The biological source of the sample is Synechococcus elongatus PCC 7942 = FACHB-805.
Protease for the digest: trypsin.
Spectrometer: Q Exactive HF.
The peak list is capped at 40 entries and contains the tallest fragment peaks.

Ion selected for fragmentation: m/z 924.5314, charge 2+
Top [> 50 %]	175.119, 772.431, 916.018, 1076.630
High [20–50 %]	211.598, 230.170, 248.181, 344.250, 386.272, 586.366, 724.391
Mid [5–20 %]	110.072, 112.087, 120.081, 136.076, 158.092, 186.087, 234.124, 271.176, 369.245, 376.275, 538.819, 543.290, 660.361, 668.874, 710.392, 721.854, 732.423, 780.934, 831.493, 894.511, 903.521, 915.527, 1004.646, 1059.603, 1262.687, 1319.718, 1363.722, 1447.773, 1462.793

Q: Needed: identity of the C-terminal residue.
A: That is arginine (R).

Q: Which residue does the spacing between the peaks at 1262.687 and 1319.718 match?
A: They sit 57.031 apart, and that matches glycine (G) (residue mass 57.021).

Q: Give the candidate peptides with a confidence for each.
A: [TMT6plex]-RVTYVIDGEGQIIR
Reliability: very high, 99%

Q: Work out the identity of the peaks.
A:
175.119  y1
586.366  y5
772.431  y7
1363.722  y12
1462.793  y13
386.272  b1
1076.630  b7
538.819  b7++
1262.687  b9
1319.718  b10
660.361  b10++
1447.773  b11
724.391  b11++
780.934  b12++
158.092  y1-NH3
271.176  y2-NH3
732.423  b4-NH3
831.493  b5-NH3
1059.603  b7-NH3
915.527  prec-H2O++
916.018  prec-NH3++
186.087  GQ internal
112.087  imm. R-NH3
136.076  imm. Y
230.170  tag ion

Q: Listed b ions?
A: b1, b7, b9, b10, b11 and b12.

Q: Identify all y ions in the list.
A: y1, y5, y7, y12 and y13.